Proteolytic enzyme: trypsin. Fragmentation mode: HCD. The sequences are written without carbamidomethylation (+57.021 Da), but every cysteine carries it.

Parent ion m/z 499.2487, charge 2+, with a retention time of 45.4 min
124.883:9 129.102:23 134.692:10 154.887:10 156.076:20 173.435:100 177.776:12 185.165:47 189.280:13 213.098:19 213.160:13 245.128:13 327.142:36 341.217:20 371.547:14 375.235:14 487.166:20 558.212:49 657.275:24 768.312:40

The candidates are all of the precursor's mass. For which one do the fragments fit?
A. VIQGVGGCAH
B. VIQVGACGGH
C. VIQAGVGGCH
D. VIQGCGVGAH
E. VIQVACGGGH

(E)

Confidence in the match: almost certain, 99%
Ions assigned: 156.076 y1, 185.165 a2, 213.098 y2, 213.160 b2, 327.142 y4, 341.217 b3, 487.166 y5, 558.212 y6, 657.275 y7, 768.312 y8-NH3